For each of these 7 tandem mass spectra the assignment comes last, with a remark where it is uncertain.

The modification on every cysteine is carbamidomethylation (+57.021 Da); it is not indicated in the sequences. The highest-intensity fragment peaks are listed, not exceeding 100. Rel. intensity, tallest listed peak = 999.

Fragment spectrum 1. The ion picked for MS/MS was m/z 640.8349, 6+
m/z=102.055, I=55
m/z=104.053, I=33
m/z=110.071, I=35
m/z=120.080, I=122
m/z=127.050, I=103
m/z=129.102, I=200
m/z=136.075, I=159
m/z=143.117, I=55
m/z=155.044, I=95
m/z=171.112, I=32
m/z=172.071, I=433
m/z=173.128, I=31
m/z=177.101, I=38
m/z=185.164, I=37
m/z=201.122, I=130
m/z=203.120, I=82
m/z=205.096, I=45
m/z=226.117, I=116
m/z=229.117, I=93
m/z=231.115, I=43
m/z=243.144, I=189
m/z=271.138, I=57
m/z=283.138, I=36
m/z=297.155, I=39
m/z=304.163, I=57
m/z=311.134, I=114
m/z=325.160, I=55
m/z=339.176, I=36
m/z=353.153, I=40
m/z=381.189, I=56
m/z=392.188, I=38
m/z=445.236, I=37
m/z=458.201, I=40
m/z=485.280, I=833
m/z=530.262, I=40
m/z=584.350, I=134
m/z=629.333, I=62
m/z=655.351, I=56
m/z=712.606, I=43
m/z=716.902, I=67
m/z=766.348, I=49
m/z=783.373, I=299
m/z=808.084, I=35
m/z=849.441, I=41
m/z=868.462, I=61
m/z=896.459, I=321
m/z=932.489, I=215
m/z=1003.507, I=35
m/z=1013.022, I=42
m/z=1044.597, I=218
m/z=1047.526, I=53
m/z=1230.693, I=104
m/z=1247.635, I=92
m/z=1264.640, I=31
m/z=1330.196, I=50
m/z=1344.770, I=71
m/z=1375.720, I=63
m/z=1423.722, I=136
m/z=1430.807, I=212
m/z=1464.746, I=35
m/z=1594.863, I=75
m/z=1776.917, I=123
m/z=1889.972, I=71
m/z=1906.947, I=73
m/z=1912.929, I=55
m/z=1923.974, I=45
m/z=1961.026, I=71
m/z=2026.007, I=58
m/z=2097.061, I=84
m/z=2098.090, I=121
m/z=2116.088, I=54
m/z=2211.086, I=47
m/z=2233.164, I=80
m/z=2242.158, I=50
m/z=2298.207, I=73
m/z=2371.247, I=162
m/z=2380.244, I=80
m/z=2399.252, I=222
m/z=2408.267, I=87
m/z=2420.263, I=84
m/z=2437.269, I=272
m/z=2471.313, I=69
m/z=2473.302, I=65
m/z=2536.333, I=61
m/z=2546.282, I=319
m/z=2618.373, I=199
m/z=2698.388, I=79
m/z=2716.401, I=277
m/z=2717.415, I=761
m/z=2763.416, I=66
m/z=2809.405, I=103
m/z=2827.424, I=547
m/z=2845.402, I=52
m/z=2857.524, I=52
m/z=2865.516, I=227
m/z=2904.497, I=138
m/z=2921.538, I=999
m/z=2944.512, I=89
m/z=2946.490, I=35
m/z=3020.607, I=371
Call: VIHDNFGIVEGLM(+15.99)TTVHAITATQKTVDGPSGKLW(+31.99)R, probability 0.35
Precursor neutral mass: 3838.966 Da
Assignments: 102.06 is E immonium, 104.05 is M immonium, 110.07 is H immonium, 120.08 is F immonium, 185.16 is a2, 392.19 is b7^2+, 766.35 is b7-NH3, 783.37 is b7, 849.44 is y23^3+, 868.46 is a8, 896.46 is b8, 932.49 is y8, 1047.53 is y9, 1247.64 is y11, 1264.64 is y23-H2O^2+, 1330.20 is y24^2+, 1375.72 is y12, 1423.72 is b13-H2O, 1776.92 is y16, 1889.97 is y17, 1961.03 is y18, 2098.09 is y19, 2298.21 is y21, 2399.25 is y22, 2546.28 is y23, 2698.39 is y25-H2O, 2716.40 is y25, 2717.42 is y25 isotope, 2827.42 is y26-H2O, 2845.40 is y26, 2944.51 is y27

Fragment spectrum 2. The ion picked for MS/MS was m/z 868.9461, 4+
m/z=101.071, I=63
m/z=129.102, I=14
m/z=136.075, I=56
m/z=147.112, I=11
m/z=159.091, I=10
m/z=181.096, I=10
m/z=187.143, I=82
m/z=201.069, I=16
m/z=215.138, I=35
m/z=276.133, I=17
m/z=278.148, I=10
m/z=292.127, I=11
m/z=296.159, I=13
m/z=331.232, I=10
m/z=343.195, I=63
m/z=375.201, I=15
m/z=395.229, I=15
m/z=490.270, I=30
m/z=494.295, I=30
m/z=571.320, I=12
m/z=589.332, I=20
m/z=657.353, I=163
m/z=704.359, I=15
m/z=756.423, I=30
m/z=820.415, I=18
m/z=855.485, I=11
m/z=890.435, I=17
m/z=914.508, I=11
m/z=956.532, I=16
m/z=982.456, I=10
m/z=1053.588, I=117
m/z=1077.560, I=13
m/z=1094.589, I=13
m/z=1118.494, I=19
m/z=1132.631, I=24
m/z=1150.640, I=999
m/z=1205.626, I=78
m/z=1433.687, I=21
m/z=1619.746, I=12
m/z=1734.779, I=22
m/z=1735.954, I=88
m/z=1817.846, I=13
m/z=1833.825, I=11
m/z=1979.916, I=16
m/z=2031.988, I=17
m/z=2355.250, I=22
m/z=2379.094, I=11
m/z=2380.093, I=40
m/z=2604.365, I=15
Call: TIQFVDWCPTGFK(+68.03)VGINYQPPTVVPGGDLAK, probability 0.70
Precursor neutral mass: 3471.755 Da
Assignments: 101.07 is Q immonium, 129.10 is y1-H2O, 136.08 is Y immonium, 147.11 is y1, 159.09 is W immonium, 187.14 is a2, 215.14 is b2, 276.13 is internal-QF, 278.15 is internal-PPT-H2O, 292.13 is internal-YQ, 296.16 is internal-PPT, 331.23 is y3, 343.20 is b3, 375.20 is internal-QFV, 395.23 is internal-PPTV, 494.30 is internal-PPTVV, 571.32 is b5-H2O, 589.33 is b5, 657.35 is y7, 704.36 is b6, 756.42 is y8, 855.49 is y9, 890.44 is b7, 956.53 is y10, 1053.59 is y11, 1132.63 is y12-H2O, 1150.64 is y12, 2031.99 is b17

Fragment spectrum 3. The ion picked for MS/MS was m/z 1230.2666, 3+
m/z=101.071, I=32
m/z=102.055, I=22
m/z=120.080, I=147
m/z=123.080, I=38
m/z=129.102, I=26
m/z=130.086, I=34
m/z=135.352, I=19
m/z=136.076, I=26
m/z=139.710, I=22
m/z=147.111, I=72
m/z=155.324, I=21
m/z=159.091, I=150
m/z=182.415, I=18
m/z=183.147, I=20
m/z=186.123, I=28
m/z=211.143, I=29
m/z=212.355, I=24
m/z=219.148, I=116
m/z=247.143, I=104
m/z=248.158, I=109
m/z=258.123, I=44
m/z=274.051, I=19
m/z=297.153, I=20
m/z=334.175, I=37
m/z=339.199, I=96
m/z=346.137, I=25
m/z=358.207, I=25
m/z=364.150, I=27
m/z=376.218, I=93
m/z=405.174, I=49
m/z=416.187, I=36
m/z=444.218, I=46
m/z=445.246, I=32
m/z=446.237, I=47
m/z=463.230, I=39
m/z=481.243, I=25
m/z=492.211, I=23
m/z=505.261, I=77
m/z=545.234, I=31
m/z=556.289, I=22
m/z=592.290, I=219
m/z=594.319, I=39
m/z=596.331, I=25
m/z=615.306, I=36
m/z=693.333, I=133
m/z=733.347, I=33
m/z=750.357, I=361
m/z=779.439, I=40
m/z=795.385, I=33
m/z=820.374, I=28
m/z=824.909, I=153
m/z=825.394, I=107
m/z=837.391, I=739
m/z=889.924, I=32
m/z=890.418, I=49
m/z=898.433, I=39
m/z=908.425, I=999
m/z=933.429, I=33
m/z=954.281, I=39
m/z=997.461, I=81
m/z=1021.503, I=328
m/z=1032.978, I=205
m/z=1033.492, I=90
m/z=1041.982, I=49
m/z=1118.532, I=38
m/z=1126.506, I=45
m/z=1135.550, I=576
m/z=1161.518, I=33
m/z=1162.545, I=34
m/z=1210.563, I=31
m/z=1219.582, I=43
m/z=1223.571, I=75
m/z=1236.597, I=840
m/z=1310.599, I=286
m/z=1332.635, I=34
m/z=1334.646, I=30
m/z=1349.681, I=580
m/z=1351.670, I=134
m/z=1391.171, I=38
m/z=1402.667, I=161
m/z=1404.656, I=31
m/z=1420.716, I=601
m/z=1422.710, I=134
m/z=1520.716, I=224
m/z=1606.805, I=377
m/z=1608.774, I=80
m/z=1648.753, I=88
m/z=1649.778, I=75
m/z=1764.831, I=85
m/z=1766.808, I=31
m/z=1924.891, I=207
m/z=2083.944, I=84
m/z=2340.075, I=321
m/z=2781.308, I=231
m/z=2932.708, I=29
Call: FVSFLGK(+68.03)TDCSPIQFESAWALTNIASGTSEQTK, probability 0.50
Precursor neutral mass: 3687.778 Da
Assignments: 101.07 is Q immonium, 102.06 is E immonium, 120.08 is F immonium, 129.10 is y1-H2O, 130.09 is y1-NH3, 147.11 is y1, 159.09 is W immonium, 183.15 is internal-PI-CO, 211.14 is internal-PI, 219.15 is a2, 247.14 is b2, 248.16 is y2, 258.12 is internal-AW, 334.18 is b3, 339.20 is internal-PIQ, 346.14 is internal-FES-H2O, 358.21 is y3-H2O, 364.15 is internal-FES, 376.22 is y3, 405.17 is internal-QFE, 416.19 is internal-SAWA, 463.23 is b4-H2O, 481.24 is b4, 505.26 is y4, 592.29 is y5, 594.32 is b5, 615.31 is internal-PIQFE, 693.33 is y6, 750.36 is y7, 795.39 is y15-NH3^2+, 820.37 is y8-NH3, 824.91 is b14^2+, 837.39 is y8, 889.92 is b15-NH3^2+, 890.42 is y9-H2O, 898.43 is b15^2+, 908.43 is y9, 997.46 is b17-H2O^2+, 1021.50 is y10, 1032.98 is b18-H2O^2+, 1033.49 is b18-NH3^2+, 1041.98 is b18^2+, 1118.53 is y11-NH3, 1126.51 is b19-NH3^2+, 1135.55 is y11, 1161.52 is b20-H2O^2+, 1219.58 is y12-NH3, 1223.57 is b10, 1236.60 is y12, 1310.60 is b11, 1332.64 is y13-NH3, 1334.65 is b23^2+, 1349.68 is y13, 1391.17 is b24^2+, 1420.72 is y14, 1520.72 is b13, 1606.81 is y15, 1648.75 is b30-NH3^2+, 1764.83 is y17, 1924.89 is b16, 2340.08 is b20, 2781.31 is b24

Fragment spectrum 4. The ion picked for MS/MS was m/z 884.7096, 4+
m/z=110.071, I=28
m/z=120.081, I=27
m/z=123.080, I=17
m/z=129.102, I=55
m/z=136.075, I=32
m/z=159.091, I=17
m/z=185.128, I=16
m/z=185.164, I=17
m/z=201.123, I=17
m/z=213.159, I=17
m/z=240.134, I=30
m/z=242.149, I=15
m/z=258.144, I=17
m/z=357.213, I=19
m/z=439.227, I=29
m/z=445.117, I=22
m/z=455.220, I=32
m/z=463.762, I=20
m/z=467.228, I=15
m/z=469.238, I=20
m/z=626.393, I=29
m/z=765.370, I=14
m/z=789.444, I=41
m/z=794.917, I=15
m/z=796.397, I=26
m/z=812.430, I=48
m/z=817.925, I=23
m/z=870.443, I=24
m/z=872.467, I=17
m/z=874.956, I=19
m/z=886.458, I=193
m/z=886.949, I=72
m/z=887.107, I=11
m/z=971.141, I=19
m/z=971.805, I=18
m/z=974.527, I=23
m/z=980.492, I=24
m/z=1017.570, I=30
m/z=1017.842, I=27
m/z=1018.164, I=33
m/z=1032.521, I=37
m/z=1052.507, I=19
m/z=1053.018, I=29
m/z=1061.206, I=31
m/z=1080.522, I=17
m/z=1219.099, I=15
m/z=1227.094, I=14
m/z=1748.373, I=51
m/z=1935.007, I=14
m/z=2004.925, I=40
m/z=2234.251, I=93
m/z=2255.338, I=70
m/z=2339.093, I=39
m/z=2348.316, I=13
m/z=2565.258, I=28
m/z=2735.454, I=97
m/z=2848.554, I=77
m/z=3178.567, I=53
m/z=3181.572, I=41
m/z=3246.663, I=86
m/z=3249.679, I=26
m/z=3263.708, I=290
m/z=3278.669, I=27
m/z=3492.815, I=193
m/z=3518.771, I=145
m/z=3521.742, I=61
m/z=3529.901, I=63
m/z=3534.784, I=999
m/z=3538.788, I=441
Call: (+43.01)-TLVKNCIVLIDSTPYRQWYESHYALPLGR, probability 0.35
Precursor neutral mass: 3534.809 Da
Assignments: 110.07 is H immonium, 136.08 is Y immonium, 159.09 is W immonium, 240.13 is b2-H2O, 258.14 is b2, 357.21 is b3, 463.76 is y8^2+, 626.39 is y6, 872.47 is b7, 1017.84 is y25^3+, 2339.09 is y19, 2565.26 is y21, 3278.67 is y27

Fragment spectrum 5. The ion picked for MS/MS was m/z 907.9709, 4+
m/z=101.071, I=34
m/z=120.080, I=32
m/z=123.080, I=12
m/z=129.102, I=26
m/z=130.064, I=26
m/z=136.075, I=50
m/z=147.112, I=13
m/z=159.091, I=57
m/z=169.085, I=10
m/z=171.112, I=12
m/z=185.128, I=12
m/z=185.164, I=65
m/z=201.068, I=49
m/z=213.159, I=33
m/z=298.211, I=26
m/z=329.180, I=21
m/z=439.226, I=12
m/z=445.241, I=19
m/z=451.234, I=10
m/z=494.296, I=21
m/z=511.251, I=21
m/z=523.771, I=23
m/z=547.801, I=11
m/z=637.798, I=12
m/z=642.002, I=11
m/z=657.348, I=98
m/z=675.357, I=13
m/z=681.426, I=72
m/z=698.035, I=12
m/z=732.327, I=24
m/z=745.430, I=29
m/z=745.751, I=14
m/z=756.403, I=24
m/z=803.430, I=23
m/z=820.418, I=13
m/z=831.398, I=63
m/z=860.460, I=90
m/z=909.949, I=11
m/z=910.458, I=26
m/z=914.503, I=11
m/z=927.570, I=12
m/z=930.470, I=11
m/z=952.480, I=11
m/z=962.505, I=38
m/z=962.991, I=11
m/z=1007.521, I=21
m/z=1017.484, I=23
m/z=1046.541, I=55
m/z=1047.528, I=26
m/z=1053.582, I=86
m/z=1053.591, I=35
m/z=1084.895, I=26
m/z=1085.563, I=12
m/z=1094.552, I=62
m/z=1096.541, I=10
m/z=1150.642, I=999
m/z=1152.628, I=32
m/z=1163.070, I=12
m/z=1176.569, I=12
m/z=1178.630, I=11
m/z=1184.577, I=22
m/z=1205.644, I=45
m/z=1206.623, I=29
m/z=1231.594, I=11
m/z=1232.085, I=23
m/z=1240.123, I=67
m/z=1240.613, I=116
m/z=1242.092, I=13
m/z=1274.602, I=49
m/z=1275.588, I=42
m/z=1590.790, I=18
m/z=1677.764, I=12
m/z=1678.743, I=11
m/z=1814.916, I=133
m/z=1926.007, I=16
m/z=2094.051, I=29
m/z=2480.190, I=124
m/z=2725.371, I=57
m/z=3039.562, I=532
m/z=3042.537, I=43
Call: RTIQFVDWCPTGFK(+68.03)VGINYQPPTVVPGGDLAK, probability 0.30
Precursor neutral mass: 3627.854 Da
Assignments: 101.07 is Q immonium, 120.08 is F immonium, 129.10 is y1-H2O, 136.08 is Y immonium, 147.11 is y1, 159.09 is W immonium, 171.11 is internal-GI, 185.13 is internal-LA, 329.18 is y7^2+, 494.30 is internal-PPTVV, 511.25 is internal-PGGDLA, 523.77 is b8^2+, 657.35 is y7, 745.43 is b6, 860.46 is b7, 952.48 is b15^2+, 1046.54 is b8, 1053.59 is y11, 1094.55 is b18^2+, 1150.64 is y12, 1231.59 is b20-NH3^2+, 1232.09 is b20-NH3^2+ isotope, 1240.12 is b20^2+

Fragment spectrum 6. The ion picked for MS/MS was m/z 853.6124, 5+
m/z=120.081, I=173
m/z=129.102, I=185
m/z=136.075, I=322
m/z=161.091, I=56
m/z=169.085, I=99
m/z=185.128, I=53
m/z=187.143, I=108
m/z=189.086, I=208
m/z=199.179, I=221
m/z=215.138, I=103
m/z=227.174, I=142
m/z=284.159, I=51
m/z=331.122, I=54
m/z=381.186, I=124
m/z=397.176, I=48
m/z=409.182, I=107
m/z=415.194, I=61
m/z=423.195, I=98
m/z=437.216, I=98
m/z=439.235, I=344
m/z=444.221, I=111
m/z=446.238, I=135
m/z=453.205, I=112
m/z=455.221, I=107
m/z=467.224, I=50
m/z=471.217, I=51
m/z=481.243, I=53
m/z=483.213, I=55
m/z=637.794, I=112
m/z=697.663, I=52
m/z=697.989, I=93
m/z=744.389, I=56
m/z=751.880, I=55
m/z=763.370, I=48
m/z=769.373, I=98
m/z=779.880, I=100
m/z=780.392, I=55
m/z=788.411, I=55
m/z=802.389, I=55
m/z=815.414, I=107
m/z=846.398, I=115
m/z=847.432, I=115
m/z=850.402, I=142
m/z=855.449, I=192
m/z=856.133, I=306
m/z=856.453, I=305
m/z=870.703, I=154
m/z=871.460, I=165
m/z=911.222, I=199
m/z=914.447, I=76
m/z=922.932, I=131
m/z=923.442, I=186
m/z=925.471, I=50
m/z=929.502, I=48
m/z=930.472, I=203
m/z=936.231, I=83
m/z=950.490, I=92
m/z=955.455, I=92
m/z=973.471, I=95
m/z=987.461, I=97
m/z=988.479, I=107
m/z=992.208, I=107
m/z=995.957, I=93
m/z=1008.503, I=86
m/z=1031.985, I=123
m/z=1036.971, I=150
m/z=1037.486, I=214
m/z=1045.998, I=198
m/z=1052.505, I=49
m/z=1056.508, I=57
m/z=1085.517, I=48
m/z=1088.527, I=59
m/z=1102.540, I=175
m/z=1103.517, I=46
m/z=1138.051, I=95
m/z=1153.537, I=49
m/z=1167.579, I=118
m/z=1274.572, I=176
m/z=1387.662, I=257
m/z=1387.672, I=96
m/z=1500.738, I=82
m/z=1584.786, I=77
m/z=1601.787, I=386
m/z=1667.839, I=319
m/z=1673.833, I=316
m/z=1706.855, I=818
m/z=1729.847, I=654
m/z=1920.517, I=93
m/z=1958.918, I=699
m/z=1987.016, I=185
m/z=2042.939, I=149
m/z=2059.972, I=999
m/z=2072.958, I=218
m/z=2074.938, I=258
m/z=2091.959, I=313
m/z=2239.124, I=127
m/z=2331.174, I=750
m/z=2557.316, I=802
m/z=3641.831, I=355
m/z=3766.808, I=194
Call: TSLGPNGLDKMM(+15.99)VDKDGDVTITNDGATILSMMDVDHQIAK with an M+1 precursor, probability 0.45; or TSLGPNGLDKM(+15.99)MVDKDGDVTITNDGATILSMMDVDHQIAK with an M+1 precursor, probability 0.45
Same sequence; the site is what is uncertain.
Protein: T-complex protein 1 subunit epsilon (Cct5, P80316)
Precursor neutral mass: 4263.026 Da (M+1 peak)
Assignments, assuming the first: 129.10 is y1-H2O, 161.09 is a2, 189.09 is b2, 284.16 is b3-H2O, 331.12 is internal-TND, 637.79 is y11^2+, 697.66 is b20^3+, 802.39 is b15^2+, 914.45 is y17-NH3^2+, 922.93 is y17^2+, 925.47 is y8, 1036.97 is b20-H2O^2+, 1037.49 is b20-NH3^2+, 1046.00 is b20^2+, 1056.51 is y9, 1102.54 is b21^2+, 1274.57 is y11, 1387.67 is y12, 1500.74 is y13, 1584.79 is y14-NH3, 1601.79 is y14, 1729.85 is y16, 1958.92 is y18, 2042.94 is y19-NH3, 2059.97 is y19, 2072.96 is b20-H2O

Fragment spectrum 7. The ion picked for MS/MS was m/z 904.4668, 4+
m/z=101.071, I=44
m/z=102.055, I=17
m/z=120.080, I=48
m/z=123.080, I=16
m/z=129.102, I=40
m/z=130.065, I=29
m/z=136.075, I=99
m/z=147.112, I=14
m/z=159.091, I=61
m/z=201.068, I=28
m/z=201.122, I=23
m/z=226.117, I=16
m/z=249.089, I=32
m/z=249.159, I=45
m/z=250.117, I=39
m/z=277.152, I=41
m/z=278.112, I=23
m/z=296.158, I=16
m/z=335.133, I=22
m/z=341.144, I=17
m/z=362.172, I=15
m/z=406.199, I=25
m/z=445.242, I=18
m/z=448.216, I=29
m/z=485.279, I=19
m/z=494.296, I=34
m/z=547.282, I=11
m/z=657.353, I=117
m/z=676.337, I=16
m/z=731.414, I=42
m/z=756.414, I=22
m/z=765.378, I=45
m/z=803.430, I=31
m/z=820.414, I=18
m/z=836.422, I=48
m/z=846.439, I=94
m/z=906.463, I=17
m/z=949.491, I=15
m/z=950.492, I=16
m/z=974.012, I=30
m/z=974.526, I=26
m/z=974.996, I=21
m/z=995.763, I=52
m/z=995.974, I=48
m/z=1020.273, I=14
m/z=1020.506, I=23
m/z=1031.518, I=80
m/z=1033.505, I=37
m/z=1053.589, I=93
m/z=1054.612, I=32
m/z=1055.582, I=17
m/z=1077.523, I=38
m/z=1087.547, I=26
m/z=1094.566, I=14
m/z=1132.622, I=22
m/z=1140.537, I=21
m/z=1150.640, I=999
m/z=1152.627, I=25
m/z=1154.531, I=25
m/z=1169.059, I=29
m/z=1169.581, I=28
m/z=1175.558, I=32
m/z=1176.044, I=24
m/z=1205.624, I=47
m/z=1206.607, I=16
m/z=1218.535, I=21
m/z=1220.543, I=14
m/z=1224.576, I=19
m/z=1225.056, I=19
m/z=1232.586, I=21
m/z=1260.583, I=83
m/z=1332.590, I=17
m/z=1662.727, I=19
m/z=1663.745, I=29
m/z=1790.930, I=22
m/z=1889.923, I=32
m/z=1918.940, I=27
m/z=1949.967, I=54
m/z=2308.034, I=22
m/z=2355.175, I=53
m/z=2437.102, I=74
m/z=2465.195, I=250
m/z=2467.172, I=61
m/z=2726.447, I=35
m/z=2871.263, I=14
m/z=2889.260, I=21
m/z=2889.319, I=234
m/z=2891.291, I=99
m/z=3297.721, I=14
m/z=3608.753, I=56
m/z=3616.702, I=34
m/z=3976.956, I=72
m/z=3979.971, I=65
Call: no confident match
Precursor neutral mass: 3613.838 Da

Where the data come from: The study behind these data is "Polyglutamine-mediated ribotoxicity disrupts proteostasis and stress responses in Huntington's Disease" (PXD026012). Organisms in this study: Homo sapiens and Mus musculus. Polysome or detergent-resistant aggregate proteins precipitated with methanol-chloroform, reduced, alkylated and trypsin digested in urea. Peptides were separated by nanoLC on a C18 EASY-Spray column and analysed by data-dependent MS/MS on a Q Exactive Plus or Orbitrap Elite. Proteins were digested with trypsin. Where isotope peaks gave a fragment's charge, it was converted to its singly charged m/z.